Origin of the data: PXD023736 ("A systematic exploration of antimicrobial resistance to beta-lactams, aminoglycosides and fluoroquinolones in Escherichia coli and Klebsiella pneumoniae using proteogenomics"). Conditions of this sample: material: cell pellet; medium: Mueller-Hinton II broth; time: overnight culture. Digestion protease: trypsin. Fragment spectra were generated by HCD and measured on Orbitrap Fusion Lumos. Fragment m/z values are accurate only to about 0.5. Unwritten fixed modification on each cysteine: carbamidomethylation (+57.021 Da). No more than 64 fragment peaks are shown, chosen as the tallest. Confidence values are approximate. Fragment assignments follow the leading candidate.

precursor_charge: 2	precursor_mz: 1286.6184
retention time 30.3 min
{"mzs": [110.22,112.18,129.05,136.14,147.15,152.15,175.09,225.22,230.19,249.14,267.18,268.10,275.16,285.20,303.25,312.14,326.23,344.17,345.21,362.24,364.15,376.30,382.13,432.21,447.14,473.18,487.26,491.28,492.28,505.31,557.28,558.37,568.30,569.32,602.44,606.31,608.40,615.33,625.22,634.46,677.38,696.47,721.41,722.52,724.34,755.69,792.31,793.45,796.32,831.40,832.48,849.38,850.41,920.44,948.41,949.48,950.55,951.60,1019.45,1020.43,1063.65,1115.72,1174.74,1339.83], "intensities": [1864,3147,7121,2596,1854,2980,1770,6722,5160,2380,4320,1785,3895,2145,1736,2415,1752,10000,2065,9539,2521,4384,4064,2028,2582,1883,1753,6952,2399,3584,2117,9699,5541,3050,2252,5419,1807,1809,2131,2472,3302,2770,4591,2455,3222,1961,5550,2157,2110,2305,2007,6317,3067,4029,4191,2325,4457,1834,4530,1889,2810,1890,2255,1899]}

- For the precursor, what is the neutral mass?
  From (m/z − 1.00728) × 2 we get 2571.222 Da.

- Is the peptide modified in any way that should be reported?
  No, nothing to report.

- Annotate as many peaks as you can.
  110.22 (Imm-H) | 129.05 (y1-H2O) | 147.15 (y1) | 225.22 (b2) | 275.16 (y2) | 344.17 (b3-H2O) | 362.24 (b3) | 376.30 (y3) | 473.18 (b4-H2O) | 487.26 (y4-H2O) | 491.28 (b4) | 492.28 (b4 isotope) | 505.31 (y4) | 606.31 (b5) | 634.46 (y5) | 677.38 (b6) | 721.41 (y6) | 722.52 (y6 isotope) | 792.31 (b7) | 793.45 (b7 isotope) | 831.40 (b8-H2O) | 849.38 (b8 or y7) | 920.44 (a9) | 948.41 (b9) | 949.48 (b9 isotope) | 950.55 (y8) | 951.60 (y8 isotope) | 1019.45 (b10) | 1020.43 (b10 isotope) | 1063.65 (y9) | 1174.74 (y21++ or y10-H2O) | 1339.83 (y11)

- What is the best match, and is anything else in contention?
  * SHHEDADGVALTFELTQSEETKK (99%)

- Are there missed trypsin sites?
  1 left uncut: after K22.

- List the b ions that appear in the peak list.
  b2, b3, b4, b5, b6, b7, b9 and b10.